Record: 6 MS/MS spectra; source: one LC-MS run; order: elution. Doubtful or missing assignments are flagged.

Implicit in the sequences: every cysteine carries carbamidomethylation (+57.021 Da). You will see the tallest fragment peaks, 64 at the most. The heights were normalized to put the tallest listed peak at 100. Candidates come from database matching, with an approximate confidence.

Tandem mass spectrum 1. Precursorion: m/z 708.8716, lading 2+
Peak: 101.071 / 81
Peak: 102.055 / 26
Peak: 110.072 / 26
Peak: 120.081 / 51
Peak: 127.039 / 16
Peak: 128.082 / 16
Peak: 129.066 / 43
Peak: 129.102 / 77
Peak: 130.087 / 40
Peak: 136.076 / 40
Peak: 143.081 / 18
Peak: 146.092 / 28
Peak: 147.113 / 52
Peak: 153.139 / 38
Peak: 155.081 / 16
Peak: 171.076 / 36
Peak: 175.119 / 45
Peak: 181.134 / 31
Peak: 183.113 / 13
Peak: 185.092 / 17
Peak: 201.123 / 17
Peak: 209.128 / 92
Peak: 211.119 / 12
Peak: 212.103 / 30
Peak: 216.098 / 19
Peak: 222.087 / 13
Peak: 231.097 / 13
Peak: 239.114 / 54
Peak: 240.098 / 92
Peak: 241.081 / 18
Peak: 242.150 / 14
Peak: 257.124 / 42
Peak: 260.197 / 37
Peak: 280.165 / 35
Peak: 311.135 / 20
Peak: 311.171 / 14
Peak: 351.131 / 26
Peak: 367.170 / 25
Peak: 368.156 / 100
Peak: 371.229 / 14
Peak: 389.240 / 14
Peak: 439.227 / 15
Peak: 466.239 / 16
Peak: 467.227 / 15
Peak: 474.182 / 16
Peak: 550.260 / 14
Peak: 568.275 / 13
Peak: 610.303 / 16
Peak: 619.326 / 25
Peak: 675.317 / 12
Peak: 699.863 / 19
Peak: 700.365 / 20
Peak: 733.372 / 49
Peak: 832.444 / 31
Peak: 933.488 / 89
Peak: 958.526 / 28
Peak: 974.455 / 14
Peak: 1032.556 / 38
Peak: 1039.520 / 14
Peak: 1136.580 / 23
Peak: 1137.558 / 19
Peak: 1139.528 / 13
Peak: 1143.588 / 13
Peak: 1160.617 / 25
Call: QQQVTVNTEELK (99%)
Fragment annotation: a1 at 101.071 | Imm-E at 102.055 | y1-H2O at 129.102 | y1-NH3 at 130.087 | y1 at 147.113 | VT-H2O internal at 183.113 | VT internal at 201.123 | NT internal at 216.098 | TE internal at 231.097 | b2-H2O at 239.114 | b2-NH3 at 240.098 | b2 at 257.124 | y2 at 260.197 | b3-H2O at 367.170 | b3-NH3 at 368.156 | y3-H2O at 371.229 | y3 at 389.240 | b4-H2O at 466.239 | b4-NH3 at 467.227 | NTEE internal at 474.182 | b5-NH3 at 568.275 | y5 at 619.326 | prec-H2O++ at 699.863 | prec-H2O++ isotope at 700.365 | y6 at 733.372 | y7 at 832.444 | y8 at 933.488 | y9 at 1032.556 | b10-H2O at 1139.528 | y10-NH3 at 1143.588 | y10 at 1160.617

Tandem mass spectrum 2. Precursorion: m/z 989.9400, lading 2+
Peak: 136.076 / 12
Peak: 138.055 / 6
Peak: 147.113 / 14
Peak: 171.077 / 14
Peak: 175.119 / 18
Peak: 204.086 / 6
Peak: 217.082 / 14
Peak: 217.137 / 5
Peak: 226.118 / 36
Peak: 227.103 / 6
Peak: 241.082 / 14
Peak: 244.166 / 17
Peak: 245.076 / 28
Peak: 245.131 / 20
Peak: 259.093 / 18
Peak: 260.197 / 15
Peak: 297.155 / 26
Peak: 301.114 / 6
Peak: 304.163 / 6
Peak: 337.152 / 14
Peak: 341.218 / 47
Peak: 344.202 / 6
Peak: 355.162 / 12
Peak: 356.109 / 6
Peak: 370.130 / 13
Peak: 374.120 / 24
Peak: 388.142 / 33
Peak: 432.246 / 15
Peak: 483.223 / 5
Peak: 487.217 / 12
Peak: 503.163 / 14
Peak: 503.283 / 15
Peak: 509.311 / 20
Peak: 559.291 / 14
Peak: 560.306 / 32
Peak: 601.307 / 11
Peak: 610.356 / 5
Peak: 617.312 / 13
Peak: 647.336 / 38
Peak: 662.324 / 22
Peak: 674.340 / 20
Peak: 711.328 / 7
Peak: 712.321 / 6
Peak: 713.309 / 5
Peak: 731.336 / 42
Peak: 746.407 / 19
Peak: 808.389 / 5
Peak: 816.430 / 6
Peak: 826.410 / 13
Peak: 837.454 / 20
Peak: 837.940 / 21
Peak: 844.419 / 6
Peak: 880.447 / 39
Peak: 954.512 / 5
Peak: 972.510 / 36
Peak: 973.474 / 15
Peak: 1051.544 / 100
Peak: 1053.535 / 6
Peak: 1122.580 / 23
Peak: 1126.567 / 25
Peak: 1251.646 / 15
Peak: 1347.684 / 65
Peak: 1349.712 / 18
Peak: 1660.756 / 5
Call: DEEEEPQAPQESTPAPPK (90%)
Fragment annotation: y1 at 147.113 | a2 at 217.082 | y2 at 244.166 | b2 at 245.076 | PQA internal at 297.155 | EPQ-H2O internal at 337.152 | y3 at 341.218 | EPQ internal at 355.162 | b3-H2O at 356.109 | b3 at 374.120 | b4 at 503.163 | y5 at 509.311 | y6 at 610.356 | y12-NH3++ at 617.312 | y10 at 1051.544 | y11 at 1122.580 | y13 at 1347.684

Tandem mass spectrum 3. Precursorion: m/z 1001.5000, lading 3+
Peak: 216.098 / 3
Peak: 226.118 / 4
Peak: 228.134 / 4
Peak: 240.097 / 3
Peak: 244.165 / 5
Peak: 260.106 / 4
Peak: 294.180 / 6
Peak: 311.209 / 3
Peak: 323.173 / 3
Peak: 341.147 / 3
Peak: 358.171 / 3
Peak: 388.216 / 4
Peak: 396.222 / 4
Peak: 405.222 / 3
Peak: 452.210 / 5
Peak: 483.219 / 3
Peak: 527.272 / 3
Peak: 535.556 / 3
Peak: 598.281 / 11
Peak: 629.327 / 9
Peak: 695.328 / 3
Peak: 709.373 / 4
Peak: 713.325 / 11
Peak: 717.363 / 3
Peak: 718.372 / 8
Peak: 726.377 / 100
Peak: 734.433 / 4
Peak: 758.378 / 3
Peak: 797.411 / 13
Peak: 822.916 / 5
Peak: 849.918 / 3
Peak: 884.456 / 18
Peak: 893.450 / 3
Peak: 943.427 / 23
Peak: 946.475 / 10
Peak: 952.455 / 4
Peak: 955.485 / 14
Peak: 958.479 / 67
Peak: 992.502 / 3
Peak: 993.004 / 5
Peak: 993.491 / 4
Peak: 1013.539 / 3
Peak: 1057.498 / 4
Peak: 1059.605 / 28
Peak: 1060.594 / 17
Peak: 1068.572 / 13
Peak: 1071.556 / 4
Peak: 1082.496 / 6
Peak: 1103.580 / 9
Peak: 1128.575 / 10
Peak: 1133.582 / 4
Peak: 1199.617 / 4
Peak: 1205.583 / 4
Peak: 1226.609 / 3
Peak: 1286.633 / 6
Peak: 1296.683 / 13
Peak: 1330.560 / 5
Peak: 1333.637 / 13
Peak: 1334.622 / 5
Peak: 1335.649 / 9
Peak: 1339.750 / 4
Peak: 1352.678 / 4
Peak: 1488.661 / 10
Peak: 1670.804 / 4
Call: MQQPAVHVQGQEPLTASMLASAPPQEQK via the M+1 peak (75%) or MQQPAVHVQGQ(deam)EPLTASMLASAPPQEQK (5%)
Deamidation and a 13C precursor both add about 1 Da.
Fragment annotation (best match): QP internal at 226.118 | VQ internal at 228.134 | b2 at 260.106 | PPQ internal at 323.173 | QPAV internal at 396.222 | PQEQ internal at 483.219 | y5 at 629.327 | y6 at 726.377 | y7 at 797.411 | b15++ at 822.916 | b16-NH3++ at 849.918 | y8 at 884.456 | b17-NH3++ at 893.450 | y9 at 955.485 | b18-H2O++ at 958.479 | y10 at 1068.572 | y11 at 1199.617 | b24-H2O++ at 1226.609 | y12 at 1286.633 | b12 at 1333.637

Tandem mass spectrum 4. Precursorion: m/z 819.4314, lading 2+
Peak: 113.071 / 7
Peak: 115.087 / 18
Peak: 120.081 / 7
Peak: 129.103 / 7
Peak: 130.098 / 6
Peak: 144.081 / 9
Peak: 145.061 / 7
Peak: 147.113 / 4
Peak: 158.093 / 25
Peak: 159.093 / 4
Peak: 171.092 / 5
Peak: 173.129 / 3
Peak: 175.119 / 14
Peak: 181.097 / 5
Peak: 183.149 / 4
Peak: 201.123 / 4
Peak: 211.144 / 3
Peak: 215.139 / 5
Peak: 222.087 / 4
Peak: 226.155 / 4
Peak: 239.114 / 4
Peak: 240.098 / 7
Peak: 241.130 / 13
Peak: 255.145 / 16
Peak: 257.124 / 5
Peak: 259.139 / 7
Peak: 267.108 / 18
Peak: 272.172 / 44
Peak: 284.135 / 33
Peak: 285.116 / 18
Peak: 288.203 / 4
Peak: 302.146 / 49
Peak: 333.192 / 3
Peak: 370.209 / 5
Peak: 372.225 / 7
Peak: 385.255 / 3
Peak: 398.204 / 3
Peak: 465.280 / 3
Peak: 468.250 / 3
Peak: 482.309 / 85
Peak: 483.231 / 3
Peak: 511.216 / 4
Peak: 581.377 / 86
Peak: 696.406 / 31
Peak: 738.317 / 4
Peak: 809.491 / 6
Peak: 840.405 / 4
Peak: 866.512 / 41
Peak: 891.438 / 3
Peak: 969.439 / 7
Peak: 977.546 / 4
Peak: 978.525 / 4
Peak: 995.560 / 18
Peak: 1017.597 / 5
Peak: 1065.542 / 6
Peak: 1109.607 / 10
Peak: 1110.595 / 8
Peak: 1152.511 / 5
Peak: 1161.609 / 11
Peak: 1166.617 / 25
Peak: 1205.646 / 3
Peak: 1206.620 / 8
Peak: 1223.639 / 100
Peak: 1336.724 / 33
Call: GSR(cit)IGGNEGIDVPIPR (99%)
Fragment annotation: b2 at 145.061 | y1-NH3 at 158.093 | y1 at 175.119 | PI-CO internal at 183.149 | PI internal at 211.144 | y2-NH3 at 255.145 | y2 at 272.172 | b3-H2O at 284.135 | b3-NH3 at 285.116 | b3 at 302.146 | y3 at 385.255 | b4-NH3 at 398.204 | y4-NH3 at 465.280 | y4 at 482.309 | y5 at 581.377 | y6 at 696.406 | y7 at 809.491 | y8 at 866.512 | y9-H2O at 977.546 | y9-NH3 at 978.525 | y9 at 995.560 | y11 at 1166.617 | y12-NH3 at 1206.620 | y12 at 1223.639 | y13 at 1336.724

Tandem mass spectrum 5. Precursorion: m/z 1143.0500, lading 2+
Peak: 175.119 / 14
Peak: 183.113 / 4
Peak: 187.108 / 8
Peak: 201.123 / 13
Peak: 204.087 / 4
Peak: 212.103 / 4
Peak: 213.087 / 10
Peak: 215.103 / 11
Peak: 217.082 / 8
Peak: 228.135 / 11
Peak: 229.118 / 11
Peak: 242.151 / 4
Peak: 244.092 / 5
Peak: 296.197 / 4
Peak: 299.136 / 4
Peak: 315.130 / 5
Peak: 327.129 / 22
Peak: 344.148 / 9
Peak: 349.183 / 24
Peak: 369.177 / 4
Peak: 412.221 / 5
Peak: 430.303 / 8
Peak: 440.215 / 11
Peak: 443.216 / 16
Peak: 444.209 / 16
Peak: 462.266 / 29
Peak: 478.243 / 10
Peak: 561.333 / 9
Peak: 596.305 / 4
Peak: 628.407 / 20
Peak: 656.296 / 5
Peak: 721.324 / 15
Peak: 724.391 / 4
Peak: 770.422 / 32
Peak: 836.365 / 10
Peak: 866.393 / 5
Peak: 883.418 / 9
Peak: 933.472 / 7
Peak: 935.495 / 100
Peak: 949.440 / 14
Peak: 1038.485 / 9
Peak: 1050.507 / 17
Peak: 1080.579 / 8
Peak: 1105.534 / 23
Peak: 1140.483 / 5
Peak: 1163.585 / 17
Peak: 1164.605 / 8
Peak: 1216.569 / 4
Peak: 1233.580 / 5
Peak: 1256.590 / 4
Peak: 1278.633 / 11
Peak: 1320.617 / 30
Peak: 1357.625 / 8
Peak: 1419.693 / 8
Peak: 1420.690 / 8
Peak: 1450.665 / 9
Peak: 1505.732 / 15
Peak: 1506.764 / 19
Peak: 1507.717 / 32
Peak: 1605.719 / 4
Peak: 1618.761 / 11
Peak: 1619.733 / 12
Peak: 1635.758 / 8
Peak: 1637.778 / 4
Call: (ac)-NHENLKGGDDLDPNYVLSSR (99%)
Fragment annotation: y1 at 175.119 | DPN internal at 327.129 | y3 at 349.183 | LDPN internal at 440.215 | y4 at 462.266 | y5 at 561.333 | y6 at 724.391 | y8 at 935.495 | y9 at 1050.507 | y10 at 1163.585 | y11 at 1278.633 | y13 at 1450.665 | y14 at 1507.717 | y15-NH3 at 1618.761

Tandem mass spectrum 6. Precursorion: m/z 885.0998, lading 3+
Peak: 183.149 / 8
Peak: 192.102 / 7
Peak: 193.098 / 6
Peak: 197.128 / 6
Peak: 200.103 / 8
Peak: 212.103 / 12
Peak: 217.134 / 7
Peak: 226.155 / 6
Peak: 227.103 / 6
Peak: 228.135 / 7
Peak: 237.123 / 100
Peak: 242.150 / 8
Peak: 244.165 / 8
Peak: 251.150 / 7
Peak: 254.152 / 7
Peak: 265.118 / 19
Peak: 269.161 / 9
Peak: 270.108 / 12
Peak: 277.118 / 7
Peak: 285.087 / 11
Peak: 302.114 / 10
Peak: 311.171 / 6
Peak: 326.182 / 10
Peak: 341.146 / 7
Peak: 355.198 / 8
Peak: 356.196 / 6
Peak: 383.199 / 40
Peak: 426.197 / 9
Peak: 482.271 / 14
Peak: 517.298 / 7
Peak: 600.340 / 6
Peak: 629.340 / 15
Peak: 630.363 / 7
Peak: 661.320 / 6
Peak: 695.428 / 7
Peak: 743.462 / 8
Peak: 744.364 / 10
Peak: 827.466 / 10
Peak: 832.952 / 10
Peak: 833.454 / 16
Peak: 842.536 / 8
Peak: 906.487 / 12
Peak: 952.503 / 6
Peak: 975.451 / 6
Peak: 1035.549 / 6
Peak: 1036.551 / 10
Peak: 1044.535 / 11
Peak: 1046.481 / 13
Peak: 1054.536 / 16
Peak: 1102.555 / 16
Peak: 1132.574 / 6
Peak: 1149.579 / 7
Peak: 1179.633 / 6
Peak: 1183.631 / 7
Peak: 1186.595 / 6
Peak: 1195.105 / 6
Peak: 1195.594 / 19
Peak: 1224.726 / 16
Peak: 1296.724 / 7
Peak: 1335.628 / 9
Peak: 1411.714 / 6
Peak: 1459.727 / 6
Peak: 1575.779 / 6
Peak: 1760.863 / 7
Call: TYWDFEFPRPFLPNVDFVGGLH (99%)
Fragment annotation: y4++ at 192.102 | PN internal at 212.103 | GGL internal at 228.135 | a2 at 237.123 | y2-H2O at 251.150 | b2 at 265.118 | y2 at 269.161 | FE internal at 277.118 | WD internal at 302.114 | PNV internal at 311.171 | y3 at 326.182 | y4 at 383.199 | PNVD internal at 426.197 | y5 at 482.271 | y6 at 629.340 | y7 at 744.364 | y15++ at 832.952 | y15++ isotope at 833.454 | y16++ at 906.487 | y18-H2O++ at 1035.549 | y18++ at 1044.535 | y10 at 1054.536 | y20-NH3++ at 1186.595 | y20++ at 1195.105 | y13 at 1411.714

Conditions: The specimen is from Homo sapiens. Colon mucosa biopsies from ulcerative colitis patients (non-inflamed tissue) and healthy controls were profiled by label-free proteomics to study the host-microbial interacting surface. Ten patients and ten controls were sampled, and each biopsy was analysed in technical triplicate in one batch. How were the ions fragmented? By HCD.